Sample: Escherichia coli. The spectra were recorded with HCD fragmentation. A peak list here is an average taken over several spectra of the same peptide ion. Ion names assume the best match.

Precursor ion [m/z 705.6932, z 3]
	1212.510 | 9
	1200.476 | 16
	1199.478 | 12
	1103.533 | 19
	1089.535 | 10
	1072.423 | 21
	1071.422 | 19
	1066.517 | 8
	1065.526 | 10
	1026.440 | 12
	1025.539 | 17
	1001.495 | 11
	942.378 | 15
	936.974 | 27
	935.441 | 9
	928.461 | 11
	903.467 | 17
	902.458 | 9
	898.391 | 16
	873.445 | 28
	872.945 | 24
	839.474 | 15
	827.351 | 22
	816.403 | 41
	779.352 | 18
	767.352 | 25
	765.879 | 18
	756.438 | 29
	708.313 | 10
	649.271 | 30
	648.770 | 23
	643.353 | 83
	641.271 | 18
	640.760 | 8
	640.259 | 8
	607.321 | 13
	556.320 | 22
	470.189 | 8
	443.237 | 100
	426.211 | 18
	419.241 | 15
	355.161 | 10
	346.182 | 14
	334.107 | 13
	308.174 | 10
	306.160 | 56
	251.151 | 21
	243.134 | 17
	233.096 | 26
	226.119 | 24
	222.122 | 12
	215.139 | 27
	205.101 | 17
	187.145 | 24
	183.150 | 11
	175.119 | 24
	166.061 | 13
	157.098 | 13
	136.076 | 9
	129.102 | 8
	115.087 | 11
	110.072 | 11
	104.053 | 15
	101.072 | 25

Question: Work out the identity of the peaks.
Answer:
  175.12 y1 +R
  419.24 y3 +PF
  708.31 y5 +C[Carbamidomethyl]E
  779.35 y6 +A
  935.44 y8 +GV
  1103.53 y10 +PA
  765.88 y14^2
  816.40 y15^2 +T
  872.95 y16^2 +L
  936.97 y17^2 +Q
  1001.50 y18^2 +E
  243.13 b2 +IE
  928.46 y17-NH3^2
  215.14 a2
  226.12 internal-PAG
  101.07 Q immonium
  873.45 y16^2+i

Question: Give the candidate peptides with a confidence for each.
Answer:
1) IEQLTGVRDPAGVAC[Carbamidomethyl]EPFR (very high, 99%)

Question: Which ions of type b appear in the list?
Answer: b2.